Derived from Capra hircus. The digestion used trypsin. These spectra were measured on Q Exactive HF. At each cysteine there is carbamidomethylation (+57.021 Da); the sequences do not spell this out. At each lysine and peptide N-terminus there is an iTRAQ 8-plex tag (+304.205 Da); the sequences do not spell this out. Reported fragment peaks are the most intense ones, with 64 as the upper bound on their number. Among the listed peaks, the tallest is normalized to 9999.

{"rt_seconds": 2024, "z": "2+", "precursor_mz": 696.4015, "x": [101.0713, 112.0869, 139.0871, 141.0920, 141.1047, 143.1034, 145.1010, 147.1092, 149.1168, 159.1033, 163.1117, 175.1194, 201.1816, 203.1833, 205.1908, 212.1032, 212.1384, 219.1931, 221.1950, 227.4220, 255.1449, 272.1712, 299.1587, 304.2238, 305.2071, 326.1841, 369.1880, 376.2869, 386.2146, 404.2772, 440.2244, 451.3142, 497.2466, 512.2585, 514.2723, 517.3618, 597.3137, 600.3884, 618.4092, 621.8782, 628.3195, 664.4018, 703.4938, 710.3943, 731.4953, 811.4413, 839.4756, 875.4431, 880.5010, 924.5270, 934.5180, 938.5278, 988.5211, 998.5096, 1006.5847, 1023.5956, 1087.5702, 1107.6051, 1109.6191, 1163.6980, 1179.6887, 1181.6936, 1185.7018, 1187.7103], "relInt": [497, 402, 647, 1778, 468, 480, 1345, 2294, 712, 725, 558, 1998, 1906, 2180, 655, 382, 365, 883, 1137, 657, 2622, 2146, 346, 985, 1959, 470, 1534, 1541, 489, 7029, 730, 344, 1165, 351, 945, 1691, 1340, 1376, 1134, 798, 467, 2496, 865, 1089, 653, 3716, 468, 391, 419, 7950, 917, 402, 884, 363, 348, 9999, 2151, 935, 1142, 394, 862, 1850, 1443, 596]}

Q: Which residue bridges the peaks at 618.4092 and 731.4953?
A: Between the peaks lies a gap of 113.0861, matching leucine or isoleucine (L/I), for which the residue mass is 113.0841.

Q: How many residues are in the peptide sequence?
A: 9 residues.

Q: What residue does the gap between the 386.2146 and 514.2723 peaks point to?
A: The residue matching the gap of 128.0577 is glutamine (Q), residue mass 128.0586.

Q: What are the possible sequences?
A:
#1 VITIM(ox)QNPR | 99%

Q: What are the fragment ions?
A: 101.0713 [immonium Q]; 112.0869 [immonium R-NH3]; 175.1194 [y1]; 255.1449 [y2-NH3]; 272.1712 [y2]; 369.1880 [y3-NH3]; 376.2869 [a1]; 386.2146 [y3]; 404.2772 [b1]; 497.2466 [y4-NH3]; 514.2723 [y4]; 517.3618 [b2]; 618.4092 [b3]; 664.4018 [precursor-CH4SO^2]; 710.3943 [y6-CH4SO]; 731.4953 [b4]; 811.4413 [y7-CH4SO]; 875.4431 [y7]; 924.5270 [y8-CH4SO]; 988.5211 [y8]; 1006.5847 [b6]

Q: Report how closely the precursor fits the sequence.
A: The calculated m/z is 696.4027, so the error is -1.8 ppm.